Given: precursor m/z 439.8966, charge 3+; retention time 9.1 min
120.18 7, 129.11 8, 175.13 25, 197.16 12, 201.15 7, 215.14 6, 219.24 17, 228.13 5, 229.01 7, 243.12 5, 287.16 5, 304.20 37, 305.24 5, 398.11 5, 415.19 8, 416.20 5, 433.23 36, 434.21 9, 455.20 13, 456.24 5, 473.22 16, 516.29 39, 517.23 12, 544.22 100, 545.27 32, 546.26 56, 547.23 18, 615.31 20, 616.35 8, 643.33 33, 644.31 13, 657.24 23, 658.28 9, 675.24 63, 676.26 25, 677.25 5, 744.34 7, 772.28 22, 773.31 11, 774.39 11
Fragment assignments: 175.13 = y1+ +R, 304.20 = y2+ +E, 433.23 = y3+ +E, 546.26 = y4+ +L, 675.24 = y5+ +E, 774.39 = y6+ +V, 473.22 = b4+, 544.22 = b5+ +A, 643.33 = b6+ +V, 772.28 = b7+ +E, 287.16 = y2-NH3+, 415.19 = y3-H2O+, 455.20 = b4-H2O+, 129.11 = a1+, 434.21 = y3+ 13C, 545.27 = b5+ 13C, 547.23 = y4+ 13C, 644.31 = b6+ 13C, 676.26 = y5+ 13C, 773.31 = b7+ 13C
Possible sequences:
1. RQTSAVELEER, near certain, 99%
Modifications: none | Mass error: -0.4 ppm | Bond coverage: 7 of 10 | Observed mass: 1316.668 Da | Order not fixed by the main ion series: R1-S4

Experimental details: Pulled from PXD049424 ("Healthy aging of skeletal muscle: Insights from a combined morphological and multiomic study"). This sample is of Homo sapiens origin. Recorded for this sample: material: skeletal muscle biopsy; clinical group: healthy (no neuromuscular disorder); extract: whole tissue protein lysate, tryptic digest. Proteins were cut into peptides with trypsin. The spectra come from Orbitrap Fusion Lumos, and fragmentation was by HCD. Fragments were measured at unit resolution, so match them within 0.5 m/z.